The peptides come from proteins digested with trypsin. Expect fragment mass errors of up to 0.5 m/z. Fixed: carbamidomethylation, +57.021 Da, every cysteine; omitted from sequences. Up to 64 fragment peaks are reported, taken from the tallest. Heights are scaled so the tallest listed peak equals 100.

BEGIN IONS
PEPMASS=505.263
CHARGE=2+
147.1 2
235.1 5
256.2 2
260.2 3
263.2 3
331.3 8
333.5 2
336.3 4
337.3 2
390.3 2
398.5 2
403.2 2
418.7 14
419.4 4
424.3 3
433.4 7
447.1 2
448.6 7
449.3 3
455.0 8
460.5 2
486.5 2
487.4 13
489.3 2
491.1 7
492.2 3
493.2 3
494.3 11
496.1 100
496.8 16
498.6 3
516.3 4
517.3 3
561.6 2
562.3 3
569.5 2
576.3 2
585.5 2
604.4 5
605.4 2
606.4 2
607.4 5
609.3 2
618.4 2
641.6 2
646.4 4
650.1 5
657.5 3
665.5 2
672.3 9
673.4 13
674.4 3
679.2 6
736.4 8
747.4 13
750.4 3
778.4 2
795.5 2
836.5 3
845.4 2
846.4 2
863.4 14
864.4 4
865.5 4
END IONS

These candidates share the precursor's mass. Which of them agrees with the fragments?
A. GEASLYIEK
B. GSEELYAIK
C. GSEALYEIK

B.

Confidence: 0.99
Fragment matches: y1 +K at 147.1; y2 +I at 260.2; y3 +A at 331.3; y4 +Y at 494.3; y5 +L at 607.4; y6 +E at 736.4; y7 +E at 865.5; b4 at 403.2; b5 +L at 516.3; b6 +Y at 679.2; b7 +A at 750.4; b8 +I at 863.4; b8-H2O at 845.4; parent-H2O++ at 496.1; b8 iso1 at 864.4